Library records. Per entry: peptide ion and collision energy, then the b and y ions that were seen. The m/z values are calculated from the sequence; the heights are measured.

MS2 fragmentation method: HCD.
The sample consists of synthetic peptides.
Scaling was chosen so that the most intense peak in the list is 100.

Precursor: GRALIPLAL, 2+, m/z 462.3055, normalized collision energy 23
132.102;30.0 [y1]
203.139;56.0 [y2]
304.698;70.0 [b6 2+]
361.240;28.0 [b7 2+]
396.758;73.0 [b8 2+]
398.251;3.0 [b4]
413.276;35.0 [y4]
511.335;67.0 [b5]
526.360;1.0 [y5]
608.388;2.0 [b6]
721.472;100.0 [b7]
792.509;51.0 [b8]

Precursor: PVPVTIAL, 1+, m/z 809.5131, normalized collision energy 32
197.128;88.0 [b2]
203.139;10.0 [y2]
294.181;28.0 [b3]
316.223;2.0 [y3]
393.250;100.0 [b4]
417.271;9.0 [y4]
494.297;28.0 [b5]
607.381;13.0 [b6]
613.392;75.0 [y6]
678.419;11.0 [b7]
712.460;3.0 [y7]

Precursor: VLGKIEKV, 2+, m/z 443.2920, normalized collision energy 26
118.086;5.0 [y1]
213.160;29.0 [b2]
246.181;7.0 [y2]
270.181;2.0 [b3]
337.216;14.0 [y6 2+]
375.224;5.0 [y3]
384.753;6.0 [b7 2+]
393.758;59.0 [y7 2+]
398.276;2.0 [b4]
488.308;9.0 [y4]
511.360;3.0 [b5]
616.403;3.0 [y5]
640.403;7.0 [b6]
673.424;100.0 [y6]
768.498;5.0 [b7]
786.508;35.0 [y7]

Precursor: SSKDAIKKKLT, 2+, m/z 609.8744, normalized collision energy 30
120.066;1.0 [y1]
175.071;2.0 [b2]
233.150;9.0 [y2]
303.166;3.0 [b3]
361.245;10.0 [y3]
418.193;13.0 [b4]
429.756;2.0 [b8 2+]
458.795;2.0 [y8 2+]
489.230;10.0 [b5]
489.340;10.0 [y4]
493.803;29.0 [b9 2+]
522.842;21.0 [y9 2+]
550.345;100.0 [b10 2+]
566.358;8.0 [y10 2+]
602.314;12.0 [b6]
617.434;12.0 [y5]
730.409;4.0 [b7]
730.519;4.0 [y6]
801.556;8.0 [y7]
858.504;8.0 [b8]
916.583;13.0 [y8]
986.599;6.0 [b9]
1044.678;2.0 [y9]

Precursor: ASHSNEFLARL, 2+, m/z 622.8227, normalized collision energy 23
132.102;3.0 [y1]
288.203;5.0 [y2]
296.135;19.0 [b3]
359.240;6.0 [y3]
383.167;8.0 [b4]
472.324;7.0 [y4]
543.788;100.0 [y9 2+]
557.275;24.0 [b10 2+]
587.304;20.0 [y10 2+]
619.393;11.0 [y5]
626.253;6.0 [b6]
748.435;4.0 [y6]
862.478;14.0 [y7]
886.405;4.0 [b8]
949.510;36.0 [y8]

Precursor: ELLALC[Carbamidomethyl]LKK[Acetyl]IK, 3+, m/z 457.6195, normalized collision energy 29
147.113;15.0 [y1]
243.134;7.0 [b2]
260.197;3.0 [y2]
416.260;32.0 [y6 2+]
430.302;8.0 [y3]
472.802;51.0 [y7 2+]
508.320;100.0 [y8 2+]
558.397;6.0 [y4]
564.862;48.0 [y9 2+]
621.404;3.0 [y10 2+]
671.481;10.0 [y5]
831.512;16.0 [y6]
944.596;7.0 [y7]
1015.633;2.0 [y8]

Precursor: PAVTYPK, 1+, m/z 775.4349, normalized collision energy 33
147.113;13.0 [y1]
169.097;69.0 [b2]
244.166;100.0 [y2]
268.166;73.0 [b3]
369.213;70.0 [b4]
407.229;49.0 [y3]
508.277;28.0 [y4]
532.277;35.0 [b5]
607.345;11.0 [y5]
629.329;3.0 [b6]
678.382;5.0 [y6]

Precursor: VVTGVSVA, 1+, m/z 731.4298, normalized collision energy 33
189.123;7.0 [y2]
199.144;32.0 [b2]
276.155;11.0 [y3]
300.192;18.0 [b3]
357.213;100.0 [b4]
456.282;22.0 [b5]
533.293;5.0 [y6]
543.314;19.0 [b6]

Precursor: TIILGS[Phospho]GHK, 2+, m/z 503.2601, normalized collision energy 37
147.113;10.0 [y1]
215.139;100.0 [b2]
284.172;17.0 [y2]
328.223;13.0 [b3]
341.193;10.0 [y3]
396.194;1.0 [y7 2+]
508.192;1.0 [y4]
565.213;6.0 [y5]
678.297;15.0 [y6]
791.381;13.0 [y7]

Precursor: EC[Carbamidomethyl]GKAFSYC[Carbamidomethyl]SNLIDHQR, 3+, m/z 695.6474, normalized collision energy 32
175.119;31.0 [y1]
220.622;15.0 [y3 2+]
278.135;6.0 [y4 2+]
290.081;13.0 [b2]
303.178;21.0 [y2]
334.677;9.0 [y5 2+]
347.102;2.0 [b3]
391.219;10.0 [y6 2+]
440.236;88.0 [y3]
448.241;4.0 [y7 2+]
475.197;5.0 [b4]
491.757;6.0 [y8 2+]
546.234;10.0 [b5]
555.263;83.0 [y4]
571.772;13.0 [y9 2+]
652.755;3.0 [b11 2+]
668.347;100.0 [y5]
693.302;7.0 [b6]
696.820;13.0 [y11 2+]
709.297;5.0 [b12 2+]
770.354;12.0 [y12 2+]
780.334;7.0 [b7]
781.432;33.0 [y6]
805.873;13.0 [y13 2+]
869.920;3.0 [y14 2+]
895.474;22.0 [y7]
898.431;16.0 [y15 2+]
943.398;9.0 [b8]
978.446;4.0 [y16 2+]
982.506;40.0 [y8]
1103.428;2.0 [b9]
1142.537;17.0 [y9]
1304.503;4.0 [b11]
1392.632;6.0 [y11]

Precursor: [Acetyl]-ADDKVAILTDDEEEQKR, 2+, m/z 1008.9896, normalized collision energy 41
175.119;100.0 [y1]
229.082;35.0 [b2]
303.214;18.0 [y2]
344.109;14.0 [b3]
431.272;43.0 [y3]
472.204;12.0 [b4]
560.315;34.0 [y4]
571.272;52.0 [b5]
642.309;17.0 [b6]
689.358;24.0 [y5]
755.393;1.0 [b7]
818.400;55.0 [y6]
933.427;41.0 [y7]
1048.454;9.0 [y8]
1149.502;22.0 [y9]
1262.586;29.0 [y10]
1375.670;13.0 [y11]
1446.707;23.0 [y12]
1545.776;8.0 [y13]